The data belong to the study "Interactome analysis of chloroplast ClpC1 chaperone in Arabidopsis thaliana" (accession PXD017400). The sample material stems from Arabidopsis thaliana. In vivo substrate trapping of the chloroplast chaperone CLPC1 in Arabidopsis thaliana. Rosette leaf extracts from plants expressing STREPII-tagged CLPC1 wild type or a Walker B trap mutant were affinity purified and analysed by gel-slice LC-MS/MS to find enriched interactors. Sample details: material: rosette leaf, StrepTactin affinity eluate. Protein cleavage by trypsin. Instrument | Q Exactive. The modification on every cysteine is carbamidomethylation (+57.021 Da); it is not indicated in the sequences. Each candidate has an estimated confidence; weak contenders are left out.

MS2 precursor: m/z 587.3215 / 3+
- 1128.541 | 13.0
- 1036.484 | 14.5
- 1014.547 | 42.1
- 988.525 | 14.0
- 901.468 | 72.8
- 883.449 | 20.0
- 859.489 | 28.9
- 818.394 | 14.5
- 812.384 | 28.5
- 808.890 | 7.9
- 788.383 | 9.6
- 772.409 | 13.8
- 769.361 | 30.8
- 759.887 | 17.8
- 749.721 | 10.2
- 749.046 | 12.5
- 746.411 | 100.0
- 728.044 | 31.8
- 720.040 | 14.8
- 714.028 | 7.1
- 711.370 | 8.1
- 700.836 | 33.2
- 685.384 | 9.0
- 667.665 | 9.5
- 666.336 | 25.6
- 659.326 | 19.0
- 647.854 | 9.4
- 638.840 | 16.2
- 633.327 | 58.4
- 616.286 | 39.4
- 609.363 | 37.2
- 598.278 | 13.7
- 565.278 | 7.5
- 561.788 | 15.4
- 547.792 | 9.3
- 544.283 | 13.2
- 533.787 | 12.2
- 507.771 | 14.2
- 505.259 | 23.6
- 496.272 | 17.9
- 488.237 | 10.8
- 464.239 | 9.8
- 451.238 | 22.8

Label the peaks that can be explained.
mz,ion
505.26,y4
633.33,y5 +Q
746.41,y6 +I
859.49,y7 +I
988.53,y8 +E
759.89,y13(2+)
685.38,b6
772.41,b7 +S
901.47,b8 +E
451.24,b8(2+)
1014.55,b9 +I
507.77,b9(2+)
488.24,y4-17
616.29,y5-17
883.45,b8-18

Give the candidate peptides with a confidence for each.
IKKEDASEIIQQTEK
Chance of being right: 99%
Lower-ranked matches: none

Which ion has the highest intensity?
At m/z 746.411: y6, corresponding to the last 6 residues (IQQTEK), charge 1+.

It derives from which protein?
Serine--tRNA ligase, cytoplasmic (At5g27470, Q39230), residues 68 to 82; number of other genes with the same peptide: 1.

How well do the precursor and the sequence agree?
Referenced to the computed m/z of 587.3194, the error is +3.6 ppm.

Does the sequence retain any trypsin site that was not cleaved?
Total missed: 2 (after K2 and K3).